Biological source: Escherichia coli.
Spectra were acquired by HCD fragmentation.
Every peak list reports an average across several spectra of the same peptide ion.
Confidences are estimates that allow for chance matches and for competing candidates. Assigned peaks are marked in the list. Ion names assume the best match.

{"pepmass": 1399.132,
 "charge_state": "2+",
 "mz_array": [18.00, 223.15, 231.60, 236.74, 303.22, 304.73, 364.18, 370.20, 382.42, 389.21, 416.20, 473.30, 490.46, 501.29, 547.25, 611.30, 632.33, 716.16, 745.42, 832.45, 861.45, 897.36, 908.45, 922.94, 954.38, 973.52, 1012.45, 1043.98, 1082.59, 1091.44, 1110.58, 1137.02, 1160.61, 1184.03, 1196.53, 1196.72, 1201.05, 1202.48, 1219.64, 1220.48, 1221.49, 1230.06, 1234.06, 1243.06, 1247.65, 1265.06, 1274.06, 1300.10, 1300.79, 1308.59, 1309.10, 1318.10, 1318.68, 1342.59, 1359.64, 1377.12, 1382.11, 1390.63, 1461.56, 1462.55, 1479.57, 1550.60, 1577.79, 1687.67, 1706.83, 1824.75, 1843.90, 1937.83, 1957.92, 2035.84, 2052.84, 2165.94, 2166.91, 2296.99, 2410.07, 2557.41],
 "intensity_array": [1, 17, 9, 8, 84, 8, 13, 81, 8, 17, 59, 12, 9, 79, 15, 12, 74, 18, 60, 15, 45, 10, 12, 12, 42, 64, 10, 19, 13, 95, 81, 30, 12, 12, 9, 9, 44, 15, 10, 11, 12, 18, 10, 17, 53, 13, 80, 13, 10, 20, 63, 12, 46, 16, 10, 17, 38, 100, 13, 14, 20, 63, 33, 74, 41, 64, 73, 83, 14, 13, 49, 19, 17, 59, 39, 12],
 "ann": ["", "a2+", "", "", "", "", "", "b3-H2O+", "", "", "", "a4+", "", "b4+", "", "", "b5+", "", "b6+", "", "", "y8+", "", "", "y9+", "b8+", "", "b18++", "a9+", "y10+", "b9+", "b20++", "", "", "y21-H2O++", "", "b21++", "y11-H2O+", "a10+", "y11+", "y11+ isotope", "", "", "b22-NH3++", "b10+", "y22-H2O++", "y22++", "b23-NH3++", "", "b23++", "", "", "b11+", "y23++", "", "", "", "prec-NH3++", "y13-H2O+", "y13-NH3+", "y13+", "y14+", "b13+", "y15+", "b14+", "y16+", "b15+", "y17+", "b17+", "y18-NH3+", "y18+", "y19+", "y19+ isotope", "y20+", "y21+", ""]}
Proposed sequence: LHHIMLDIHHAC(cam)VEHGGEGEQTNY [99%]
Formula: C119H177N37O38S2; Monoisotopic mass: 2796.2497 Da; Bonds covered: 20 of 23; Source protein: NADP-specific glutamate dehydrogenase (gdhA, P00370); Position in protein: 402-425; Organism: Escherichia coli